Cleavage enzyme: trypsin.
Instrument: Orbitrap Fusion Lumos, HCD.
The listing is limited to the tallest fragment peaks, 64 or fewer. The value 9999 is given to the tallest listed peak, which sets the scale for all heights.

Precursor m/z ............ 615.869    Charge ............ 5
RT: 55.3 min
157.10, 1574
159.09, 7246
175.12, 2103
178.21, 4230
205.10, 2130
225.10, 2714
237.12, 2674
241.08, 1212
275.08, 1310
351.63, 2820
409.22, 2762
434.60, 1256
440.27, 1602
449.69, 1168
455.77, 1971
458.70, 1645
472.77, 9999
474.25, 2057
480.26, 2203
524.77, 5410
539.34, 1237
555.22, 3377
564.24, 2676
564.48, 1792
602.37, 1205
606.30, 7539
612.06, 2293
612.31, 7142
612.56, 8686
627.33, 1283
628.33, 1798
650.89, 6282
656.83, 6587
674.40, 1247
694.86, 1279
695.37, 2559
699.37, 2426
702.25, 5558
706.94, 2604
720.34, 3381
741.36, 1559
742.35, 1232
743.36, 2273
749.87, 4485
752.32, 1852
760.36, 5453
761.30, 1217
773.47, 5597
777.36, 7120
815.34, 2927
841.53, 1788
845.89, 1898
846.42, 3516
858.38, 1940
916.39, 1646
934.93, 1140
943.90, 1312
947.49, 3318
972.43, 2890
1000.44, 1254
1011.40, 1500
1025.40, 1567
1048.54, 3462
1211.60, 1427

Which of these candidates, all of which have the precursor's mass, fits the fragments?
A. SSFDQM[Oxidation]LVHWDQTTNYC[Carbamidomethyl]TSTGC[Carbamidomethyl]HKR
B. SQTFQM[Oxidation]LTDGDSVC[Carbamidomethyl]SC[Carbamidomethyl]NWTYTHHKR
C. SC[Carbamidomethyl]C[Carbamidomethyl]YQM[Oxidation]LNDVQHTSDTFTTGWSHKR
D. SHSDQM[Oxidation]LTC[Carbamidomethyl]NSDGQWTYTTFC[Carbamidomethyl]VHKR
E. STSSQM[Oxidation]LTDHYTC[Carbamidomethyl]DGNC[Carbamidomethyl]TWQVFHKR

D

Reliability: 99%
Fragment assignments: 159.09 imm. W | 175.12 y1 | 225.10 b2 | 275.08 internal C[Carbamidomethyl]N | 351.63 b6++ | 440.27 y3 | 449.69 b8-H2O++ | 458.70 b8++ | 474.25 y7++ | 524.77 y8++ | 539.34 y4 | 555.22 b5 | 606.30 y9++ | 656.83 y10++ | 699.37 y5 | 702.25 b6 | 741.36 y11-NH3++ | 749.87 y11++ | 815.34 b7 | 916.39 b8 | 934.93 y15-NH3++ | 947.49 y7 | 1048.54 y8 | 1211.60 y9